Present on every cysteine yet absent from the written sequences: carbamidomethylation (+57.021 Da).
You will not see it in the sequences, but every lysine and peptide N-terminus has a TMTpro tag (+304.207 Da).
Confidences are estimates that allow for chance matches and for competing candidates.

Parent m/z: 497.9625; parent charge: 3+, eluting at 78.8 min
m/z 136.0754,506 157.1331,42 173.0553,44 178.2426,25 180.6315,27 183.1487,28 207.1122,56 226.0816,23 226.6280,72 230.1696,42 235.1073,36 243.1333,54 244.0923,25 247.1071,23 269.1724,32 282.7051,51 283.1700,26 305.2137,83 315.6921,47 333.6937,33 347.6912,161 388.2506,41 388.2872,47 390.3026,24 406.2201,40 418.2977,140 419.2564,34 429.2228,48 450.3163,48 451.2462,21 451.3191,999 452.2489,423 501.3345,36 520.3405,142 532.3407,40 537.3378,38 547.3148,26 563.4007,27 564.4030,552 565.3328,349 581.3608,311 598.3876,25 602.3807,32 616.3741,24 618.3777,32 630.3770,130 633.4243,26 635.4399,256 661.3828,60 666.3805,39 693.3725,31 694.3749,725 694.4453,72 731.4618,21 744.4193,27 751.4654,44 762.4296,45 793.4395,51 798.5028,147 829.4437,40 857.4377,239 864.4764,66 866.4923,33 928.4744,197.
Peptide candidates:
- M(+15.99)LEYALK (near certain)
Formula: C56[13C]14H116N10[15N]4O18S; Theoretical neutral mass: 1490.8664 Da; Error: -0.5 ppm; Intensity explained: 71%; Neutral mass: 1490.866 Da
Peak identities:
- 136.0754: immonium Y
- 207.1122: internal YA-28
- 235.1073: internal YA
- 243.1333: internal LE
- 282.7051: y2^2+
- 305.2137: cleaved tag
- 451.3191: y1
- 452.2489: b1
- 501.3345: b2-64
- 537.3378: a2
- 564.4030: y2
- 565.3328: b2
- 630.3770: b3-64
- 635.4399: y3
- 666.3805: a3
- 694.3749: b3
- 793.4395: b4-64
- 798.5028: y4
- 829.4437: a4
- 857.4377: b4
- 864.4764: b5-64
- 928.4744: b5

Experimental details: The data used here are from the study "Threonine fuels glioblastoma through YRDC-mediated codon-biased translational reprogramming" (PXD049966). The sample is from Homo sapiens. Sample details: strain: GSC456; material: glioblastoma stem cells; health: glioblastoma; fraction: 04. Proteolytic enzyme: trypsin. The peptide ions were fragmented by HCD; the mass spectrometer was Orbitrap Fusion Lumos.